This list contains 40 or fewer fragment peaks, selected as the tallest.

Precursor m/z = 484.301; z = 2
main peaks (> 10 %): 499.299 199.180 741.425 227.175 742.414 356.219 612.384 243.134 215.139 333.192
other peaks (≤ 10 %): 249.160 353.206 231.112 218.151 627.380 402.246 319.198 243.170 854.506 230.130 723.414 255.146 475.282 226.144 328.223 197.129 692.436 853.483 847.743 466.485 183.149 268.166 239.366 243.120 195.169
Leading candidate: LLEIPGIGR
Assignment confidence: confident, 99%
Molecular formula: C44H78N12O12
Theoretical neutral mass: 966.5862 Da
Explained intensity: 70%
Cleavages seen: 5 of 8
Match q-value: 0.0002
From protein: ATP-dependent RecD2 DNA helicase (recD2, Q8KCL3)
Organism: Chlorobaculum tepidum
Order not shown by the fragments: G6-R9
Marked peaks:
- y4, 402.246
- y5, 499.299
- y6, 612.384
- y7, 741.425
- y8, 854.506
- b2, 227.175
- b3, 356.219
- y7-H2O, 723.414
- a2, 199.180
- a3, 328.223
- internal LE-CO, 215.139
- internal LE, 243.134
- internal IPG, 268.166

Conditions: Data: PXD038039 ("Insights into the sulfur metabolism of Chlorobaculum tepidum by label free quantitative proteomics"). The origin of the sample is Chlorobaculum tepidum TLS. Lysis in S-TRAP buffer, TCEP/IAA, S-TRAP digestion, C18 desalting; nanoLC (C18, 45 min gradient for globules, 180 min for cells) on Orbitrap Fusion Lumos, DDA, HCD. Sample conditions: material: extracellular sulfur globules; time: 40 hours post incubation. The protein sample was treated with trypsin for digestion. Fragmented by HCD.